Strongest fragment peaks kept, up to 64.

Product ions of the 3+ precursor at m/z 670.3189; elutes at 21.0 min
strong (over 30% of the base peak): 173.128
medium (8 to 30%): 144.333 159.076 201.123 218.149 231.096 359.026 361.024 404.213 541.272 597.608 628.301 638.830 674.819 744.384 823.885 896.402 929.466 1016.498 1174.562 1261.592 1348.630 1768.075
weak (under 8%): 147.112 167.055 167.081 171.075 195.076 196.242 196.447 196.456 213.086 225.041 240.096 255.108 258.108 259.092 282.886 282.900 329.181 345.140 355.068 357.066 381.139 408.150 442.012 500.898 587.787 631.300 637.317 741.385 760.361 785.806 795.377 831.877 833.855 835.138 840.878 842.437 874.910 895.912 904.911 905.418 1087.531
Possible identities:
* TVQGSSTSSSASSTLSHGEAK: 99%
Mods: none | Formula: C79H133N25O36 | Precursor error: +0.2 ppm | Matched intensity: 58% | Backbone bonds with an ion: 16 of 20 | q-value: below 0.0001 | Observed mass: 2007.935 Da
Annotation: 147.112 y1 +K | 218.149 y2 +A | 404.213 y4 +GE | 541.272 y5 +H | 628.301 y6 +S | 741.385 y7 +L | 842.437 y8 +T | 929.466 y9 +S | 1016.498 y10 +S | 1087.531 y11 +A | 1174.562 y12 +S | 587.787 y12^2 | 1261.592 y13 +S | 631.300 y13^2 | 1348.630 y14 +S | 674.819 y14^2 | 840.878 y18^2 | 904.911 y19^2 +Q | 201.123 b2 +TV | 329.181 b3 +Q | 831.877 b18^2 | 896.402 b19^2 +E | 895.912 y19-H2O^2 | 173.128 a2 | 159.076 SA internal | 240.096 GEA-H2O internal | 258.108 GEA internal | 905.418 y19^2 M+1

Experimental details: This one is from Sparus aurata. The sample: material: skin mucus; treatment: hypoxia. enzyme=trypsin. The data come from Q Exactive.